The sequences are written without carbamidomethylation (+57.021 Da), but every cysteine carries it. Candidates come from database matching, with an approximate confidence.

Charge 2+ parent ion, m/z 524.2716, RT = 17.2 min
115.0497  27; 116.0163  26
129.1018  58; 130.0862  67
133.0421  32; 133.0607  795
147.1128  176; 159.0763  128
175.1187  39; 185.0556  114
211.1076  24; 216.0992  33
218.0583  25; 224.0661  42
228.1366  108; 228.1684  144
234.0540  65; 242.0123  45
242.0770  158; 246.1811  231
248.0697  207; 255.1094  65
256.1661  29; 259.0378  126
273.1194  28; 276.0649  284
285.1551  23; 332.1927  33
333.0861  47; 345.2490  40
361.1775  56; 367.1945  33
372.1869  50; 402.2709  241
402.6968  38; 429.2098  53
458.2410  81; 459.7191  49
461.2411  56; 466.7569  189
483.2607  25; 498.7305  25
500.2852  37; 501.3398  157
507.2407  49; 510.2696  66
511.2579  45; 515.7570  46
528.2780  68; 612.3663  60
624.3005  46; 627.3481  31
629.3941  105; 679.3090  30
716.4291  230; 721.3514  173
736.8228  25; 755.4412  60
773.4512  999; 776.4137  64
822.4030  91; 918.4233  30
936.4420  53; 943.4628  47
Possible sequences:
- DRLNLCTR: good
Theoretical neutral mass: 1046.5291 Da; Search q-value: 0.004; Protein match: Kazal-like domain-containing protein (A0A9L0R9V3); Residues: 44-51; Species: Equus caballus; Observed mass: 1046.529 Da; Stretches of unproven order: L3-T7
Identified fragments:
115.0497  27 "none"; 116.0163  26 "none"
129.1018  58 "none"; 130.0862  67 "none"
133.0421  32 "Imm-C(cam)"; 133.0607  795 "none"
147.1128  176 "none"; 159.0763  128 "none"
175.1187  39 "y1"; 185.0556  114 "none"
211.1076  24 "none"; 216.0992  33 "none"
218.0583  25 "none"; 224.0661  42 "none"
228.1366  108 "none"; 228.1684  144 "none"
234.0540  65 "none"; 242.0123  45 "none"
242.0770  158 "none"; 246.1811  231 "none"
248.0697  207 "none"; 255.1094  65 "b2-NH3"
256.1661  29 "none"; 259.0378  126 "none"
273.1194  28 "none"; 276.0649  284 "none"
285.1551  23 "none"; 332.1927  33 "none"
333.0861  47 "none"; 345.2490  40 "none"
361.1775  56 "none"; 367.1945  33 "none"
372.1869  50 "none"; 402.2709  241 "none"
402.6968  38 "none"; 429.2098  53 "none"
458.2410  81 "y7-NH3++"; 459.7191  49 "none"
461.2411  56 "none"; 466.7569  189 "y7++"
483.2607  25 "none"; 498.7305  25 "none"
500.2852  37 "none"; 501.3398  157 "none"
507.2407  49 "none"; 510.2696  66 "none"
511.2579  45 "none"; 515.7570  46 "precursor-NH3++"
528.2780  68 "none"; 612.3663  60 "none"
624.3005  46 "none"; 627.3481  31 "none"
629.3941  105 "none"; 679.3090  30 "none"
716.4291  230 "none"; 721.3514  173 "none"
736.8228  25 "none"; 755.4412  60 "none"
773.4512  999 "none"; 776.4137  64 "y6"
822.4030  91 "none"; 918.4233  30 "none"
936.4420  53 "none"; 943.4628  47 "none"
Likely co-fragmented peptide: DCGSQVGVVK/2 at m/z 524.76, with 147.1128 is y1; 246.1811 is y2; 276.0649 is b2; 333.0861 is b3; 345.2490 is y3; 402.2709 is y4; 501.3398 is y5; 629.3941 is y6; 716.4291 is y7; 773.4512 is y8

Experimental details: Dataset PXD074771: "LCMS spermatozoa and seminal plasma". The sample analysed here came from Equus caballus. The sample: material: seminal plasma. Protein digestion was performed with trypsin. Instrument: Q Exactive HF, HCD.